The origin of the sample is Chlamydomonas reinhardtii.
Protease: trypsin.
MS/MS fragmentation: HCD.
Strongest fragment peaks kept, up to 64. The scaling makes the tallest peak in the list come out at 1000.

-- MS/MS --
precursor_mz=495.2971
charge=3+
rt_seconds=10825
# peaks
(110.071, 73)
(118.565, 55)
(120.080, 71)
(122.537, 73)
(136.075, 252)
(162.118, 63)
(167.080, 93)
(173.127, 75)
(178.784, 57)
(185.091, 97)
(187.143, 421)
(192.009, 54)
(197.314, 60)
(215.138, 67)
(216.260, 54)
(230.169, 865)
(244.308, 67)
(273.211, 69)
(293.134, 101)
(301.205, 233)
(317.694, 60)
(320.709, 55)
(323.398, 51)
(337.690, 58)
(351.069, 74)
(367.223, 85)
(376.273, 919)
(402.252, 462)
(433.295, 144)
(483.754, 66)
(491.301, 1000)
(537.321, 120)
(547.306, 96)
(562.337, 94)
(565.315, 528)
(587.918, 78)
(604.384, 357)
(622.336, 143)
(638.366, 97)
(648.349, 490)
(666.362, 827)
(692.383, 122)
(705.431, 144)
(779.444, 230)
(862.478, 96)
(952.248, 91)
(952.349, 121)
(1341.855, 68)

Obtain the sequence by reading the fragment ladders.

The neutral mass calculated from the precursor m/z 495.2971 and charge 3+ is 1482.869 Da.

Reading the y ions from the C-terminus, with water plus a proton (19.018) as the start:
y1 376.273: +357.255 = K(+229.16)
y2 491.301: +115.028 = D
y3 604.384: +113.083 = L/I
y4 705.431: +101.047 = T
Gap from the last y ion to MH+: 778.45 = a gap (residues unknown)

Series: b; read from: N-terminus; start: a proton (1.007):
b1 301.205: +300.198 = A with the terminal +229.16
b2 402.252: +101.047 = T
b3 565.315: +163.063 = Y
b4 666.362: +101.047 = T
b5 779.444: +113.082 = L/I

The assignment is [TMT6plex]-ATYTLTLDK[TMT6plex], and calculation gives its mass as 1482.870 Da. Telling L from I takes more than these masses.

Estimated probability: 99%
Identified fragments: imm(Y) (136.075) | TL-28 internal (187.143) | TL internal (215.138) | intact tag (230.169) | a1 (273.211) | b1 (301.205) | y1 (376.273) | b2 (402.252) | y2 (491.301) | a3 (537.321) | b3-18 (547.306) | b3 (565.315) | y3 (604.384) | a4 (638.366) | b4-18 (648.349) | b4 (666.362) | y4 (705.431) | b5 (779.444) | b6-18 (862.478)